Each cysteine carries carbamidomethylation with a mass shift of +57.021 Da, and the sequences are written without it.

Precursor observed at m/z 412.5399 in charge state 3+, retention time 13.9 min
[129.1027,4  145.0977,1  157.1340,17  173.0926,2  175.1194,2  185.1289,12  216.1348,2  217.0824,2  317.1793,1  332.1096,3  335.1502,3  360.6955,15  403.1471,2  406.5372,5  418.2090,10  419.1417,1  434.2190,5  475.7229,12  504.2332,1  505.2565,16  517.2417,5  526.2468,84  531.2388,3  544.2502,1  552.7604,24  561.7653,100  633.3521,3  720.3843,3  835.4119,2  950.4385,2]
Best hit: IATDDSKAVCR
Estimated confidence: confident
Elemental formula: C49H86N16O19S; Mass error: +0.2 ppm; Explained intensity: 97%; Neutral mass: 1234.598 Da
Assigned peaks: AT-CO internal (145.10), a2 (157.13), AT internal (173.09), y1 (175.12), b2 (185.13), SK internal (216.13), TD internal (217.08), y5(2+) (317.18), TDD internal (332.11), y2 (335.15), y6(2+) (360.70), ATDD internal (403.15), precursor-H2O(3+) (406.54), y7(2+) (418.21), TDDS internal (419.14), y3 (434.22), y8(2+) (475.72), y4 (505.26), y9-H2O(2+) (517.24), y9(2+) (526.25), y10-H2O(2+) (552.76), y10(2+) (561.77), y5 (633.35), y6 (720.38), y7 (835.41), y8 (950.44)

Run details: Sample details: run type: standard. The technique used to fragment the peptides was HCD. No biological sample was used; the peptides were synthesised.